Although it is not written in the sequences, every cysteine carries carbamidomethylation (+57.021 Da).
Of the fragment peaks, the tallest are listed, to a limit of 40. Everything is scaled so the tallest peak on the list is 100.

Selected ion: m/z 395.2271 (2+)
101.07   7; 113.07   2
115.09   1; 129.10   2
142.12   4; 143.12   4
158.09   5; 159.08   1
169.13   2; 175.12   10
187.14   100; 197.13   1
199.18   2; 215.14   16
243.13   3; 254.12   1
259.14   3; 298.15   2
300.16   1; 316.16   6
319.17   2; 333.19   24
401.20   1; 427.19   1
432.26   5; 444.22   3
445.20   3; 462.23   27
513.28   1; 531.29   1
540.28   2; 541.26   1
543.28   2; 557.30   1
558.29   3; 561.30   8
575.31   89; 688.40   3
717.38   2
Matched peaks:
  175.12 y1+ +R
  333.19 y3+ +GT
  462.23 y4+ +E
  575.31 y5+ +I
  688.40 y6+ +I
  215.14 b2+ +TI
  158.09 y1-NH3+
  259.14 y2-NH3+
  316.16 y3-NH3+
  444.22 y4-H2O+
  445.20 y4-NH3+
  557.30 y5-H2O+
  558.29 y5-NH3+
  197.13 b2-H2O+
  187.14 a2+
  159.08 internal-GT
  243.13 internal-IE
  300.16 internal-IEG
  401.20 internal-IEGT
Proposed sequence: TIIEGTR
Match probability: 98%
Modified residues: none
Monoisotopic mass: 788.4392 Da
Mass error: +0.5 ppm
Explained intensity: 85%
Cleavages seen: 5 of 6
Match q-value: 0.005
Observed mass: 788.440 Da

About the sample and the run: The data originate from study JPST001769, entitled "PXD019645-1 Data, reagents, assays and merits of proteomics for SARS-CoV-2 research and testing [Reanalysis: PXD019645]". The digesting enzyme was trypsin. Spectra were acquired on Orbitrap Fusion Lumos.